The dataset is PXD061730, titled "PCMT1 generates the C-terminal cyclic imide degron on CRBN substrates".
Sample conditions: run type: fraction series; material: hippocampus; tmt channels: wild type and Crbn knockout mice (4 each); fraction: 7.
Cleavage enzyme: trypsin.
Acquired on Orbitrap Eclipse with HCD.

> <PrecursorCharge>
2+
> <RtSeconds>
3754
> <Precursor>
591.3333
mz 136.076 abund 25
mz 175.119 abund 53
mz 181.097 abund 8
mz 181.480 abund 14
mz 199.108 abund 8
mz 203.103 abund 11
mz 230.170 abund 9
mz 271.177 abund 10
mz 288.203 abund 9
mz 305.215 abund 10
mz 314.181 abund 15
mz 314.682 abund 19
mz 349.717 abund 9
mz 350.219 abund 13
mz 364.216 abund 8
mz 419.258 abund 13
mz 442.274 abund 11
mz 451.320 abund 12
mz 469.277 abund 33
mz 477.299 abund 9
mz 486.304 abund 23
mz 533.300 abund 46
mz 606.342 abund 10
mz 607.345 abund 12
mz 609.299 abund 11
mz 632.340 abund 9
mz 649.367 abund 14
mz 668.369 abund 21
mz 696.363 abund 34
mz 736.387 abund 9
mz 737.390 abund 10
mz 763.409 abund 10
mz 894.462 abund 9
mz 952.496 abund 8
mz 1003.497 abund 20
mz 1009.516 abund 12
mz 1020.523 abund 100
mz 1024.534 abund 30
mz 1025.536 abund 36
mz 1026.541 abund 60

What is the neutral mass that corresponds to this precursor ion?
Using (m/z − 1.00728) × 2, the mass is 1180.652 Da.

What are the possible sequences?
1) [TMTpro]-NNYPTIR (very strong)

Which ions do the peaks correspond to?
ion	m/z
y1	175.119
b2	533.300
b3	696.363
y4-NH3	469.277
imm(Y)	136.076
y4	486.304
a3	668.369
y5	649.367
b1	419.258
whole tag	305.215
y2-NH3	271.177
y6	763.409
b5	894.462
y2	288.203
y5-NH3	632.340